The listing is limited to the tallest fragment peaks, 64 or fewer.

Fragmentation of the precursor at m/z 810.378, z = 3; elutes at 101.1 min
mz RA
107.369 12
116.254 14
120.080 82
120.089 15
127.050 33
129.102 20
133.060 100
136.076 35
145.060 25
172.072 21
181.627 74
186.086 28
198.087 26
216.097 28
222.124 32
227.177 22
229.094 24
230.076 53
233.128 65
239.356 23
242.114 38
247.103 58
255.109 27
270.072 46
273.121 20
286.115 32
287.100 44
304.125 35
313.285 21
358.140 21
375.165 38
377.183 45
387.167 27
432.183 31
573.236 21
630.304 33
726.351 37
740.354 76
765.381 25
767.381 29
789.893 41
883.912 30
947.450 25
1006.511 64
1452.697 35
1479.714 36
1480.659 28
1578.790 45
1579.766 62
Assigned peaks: 133.060 is y1 | 247.103 is y2 | 304.125 is y3 | 375.165 is y4 | 432.183 is y5 | 145.060 is b2 | 242.114 is b3 | 1006.511 is b9 | 1479.714 is b13 | 740.354 is b13++ | 1578.790 is b14 | 789.893 is b14++ | 229.094 is y2-H2O | 230.076 is y2-NH3 | 286.115 is y3-H2O | 287.100 is y3-NH3 | 358.140 is y4-NH3 | 127.050 is b2-H2O | 387.167 is b4-H2O | 573.236 is b6-NH3 | 947.450 is b17-NH3++ | 172.072 is int GN | 186.086 is int GQ | 198.087 is int QS-H2O | 216.097 is int QS | 255.109 is int GQS-H2O | 273.121 is int GQS | 120.080 is Imm-F | 136.076 is Imm-Y
Peptide call: SGPYGQIFRPDNFVFGQSGAGNN
Assignment confidence: probable
Not ruled out: none close
Modifications: none
Elemental formula: C108H153N31O34
Matched intensity: 63%
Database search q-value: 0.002

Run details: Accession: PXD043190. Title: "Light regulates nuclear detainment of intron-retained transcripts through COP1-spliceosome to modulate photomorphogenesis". The sample analysed here came from Arabidopsis thaliana. The sample: genotype: DCS3 overexpression (HA tag); treatment: immunoprecipitation bait DCS3 (HA tag). The protease used was trypsin. MS2 spectra: HCD, acquired on Orbitrap Fusion.